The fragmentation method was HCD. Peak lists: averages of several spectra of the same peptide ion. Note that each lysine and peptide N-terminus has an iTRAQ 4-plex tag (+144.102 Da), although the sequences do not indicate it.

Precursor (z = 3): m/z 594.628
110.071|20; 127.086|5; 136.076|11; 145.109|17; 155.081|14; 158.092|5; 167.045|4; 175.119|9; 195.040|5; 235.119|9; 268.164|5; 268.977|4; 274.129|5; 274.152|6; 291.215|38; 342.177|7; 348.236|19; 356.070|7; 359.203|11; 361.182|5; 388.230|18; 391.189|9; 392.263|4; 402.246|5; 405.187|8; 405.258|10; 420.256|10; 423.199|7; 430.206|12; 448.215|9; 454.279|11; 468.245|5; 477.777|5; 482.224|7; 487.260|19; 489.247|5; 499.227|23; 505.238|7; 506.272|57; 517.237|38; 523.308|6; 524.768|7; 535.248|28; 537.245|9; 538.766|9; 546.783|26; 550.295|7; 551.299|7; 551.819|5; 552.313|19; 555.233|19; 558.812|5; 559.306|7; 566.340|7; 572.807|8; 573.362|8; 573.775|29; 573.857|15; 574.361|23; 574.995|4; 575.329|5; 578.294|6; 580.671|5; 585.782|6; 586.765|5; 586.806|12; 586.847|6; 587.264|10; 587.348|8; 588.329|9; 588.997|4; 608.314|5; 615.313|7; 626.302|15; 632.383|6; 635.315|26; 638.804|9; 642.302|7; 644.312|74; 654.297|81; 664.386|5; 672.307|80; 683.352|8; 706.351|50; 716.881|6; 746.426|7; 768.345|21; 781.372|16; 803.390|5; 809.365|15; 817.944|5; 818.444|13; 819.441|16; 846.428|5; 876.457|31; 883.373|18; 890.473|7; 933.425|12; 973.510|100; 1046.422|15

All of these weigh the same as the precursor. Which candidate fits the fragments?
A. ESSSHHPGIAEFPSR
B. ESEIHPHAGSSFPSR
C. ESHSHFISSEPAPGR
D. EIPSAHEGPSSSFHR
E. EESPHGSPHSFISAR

Choose A, ESSSHHPGIAEFPSR.

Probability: 0.99
Fragment ions:
y1	175.119
y3	359.203
y4	506.272
y5	635.315
y6	706.351
y7	819.441
y8	876.457
y9	973.510
y9++	487.260
b1	274.152
b2	361.182
b3	448.215
b4	535.248
b5	672.307
b6	809.365
b6++	405.187
b8++	482.224
b9++	538.766
b11++	638.804
y1-NH3	158.092
y3-NH3	342.177
y4-NH3	489.247
y10-H2O++	546.783
y11-H2O++	615.313
b3-H2O	430.206
b4-H2O	517.237
b5-H2O	654.297
a5	644.312
a6	781.372
internal PG-CO	127.086
internal PG	155.081
internal HP	235.119
internal PGI	268.164
internal PGIAE	468.245
immonium H	110.071
tag ion	145.109